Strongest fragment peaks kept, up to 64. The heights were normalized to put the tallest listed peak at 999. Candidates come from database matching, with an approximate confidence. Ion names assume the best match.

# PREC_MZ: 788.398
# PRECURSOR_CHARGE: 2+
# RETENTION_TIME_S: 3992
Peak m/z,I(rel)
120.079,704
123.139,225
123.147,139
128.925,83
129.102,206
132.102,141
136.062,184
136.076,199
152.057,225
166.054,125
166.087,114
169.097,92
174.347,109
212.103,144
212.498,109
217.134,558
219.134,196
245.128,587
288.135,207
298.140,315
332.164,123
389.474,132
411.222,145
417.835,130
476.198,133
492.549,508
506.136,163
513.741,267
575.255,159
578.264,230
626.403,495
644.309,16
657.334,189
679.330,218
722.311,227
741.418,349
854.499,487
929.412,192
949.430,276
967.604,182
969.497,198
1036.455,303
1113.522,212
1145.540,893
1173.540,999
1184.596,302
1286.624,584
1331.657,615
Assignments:
132.102: y1
219.134: y2
969.497: y9
1184.596: y11
1331.657: y12
245.128: b2
722.311: b6
949.430: b8
1036.455: b9
1173.540: b10
1286.624: b11
679.330: b12^2
657.334: y12-H2O^2
578.264: b10-H2O^2
217.134: a2
1145.540: a10
120.079: F immonium
Possible peptides:
1. FPFSQDINSHLASL 98%
Modifications: none
Molecular formula: C72H106N18O22
Matched intensity: 54%
Bond coverage: 10 of 13
Protein match: Protein ARMCX6 (ARMCX6, Q7L4S7)
Position in protein: 147-160
Species: Homo sapiens
Neutral mass: 1574.781 Da
Order taken from the database: F1-P2, S4-Q5, I7-N8

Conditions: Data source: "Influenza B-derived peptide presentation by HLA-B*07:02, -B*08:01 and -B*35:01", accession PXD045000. The sample originates from Homo sapiens. Sample conditions: strain: C1R.B*35:01; material: B-lymphoblastoid cells; genotype: transfected with HLA-B*35:01; treatment: uninfected; extract: HLA class I peptides immunopurified with W6/32 antibody; fraction: pool 5. Enzyme field: none; sample not digested. Instrument used: Q Exactive.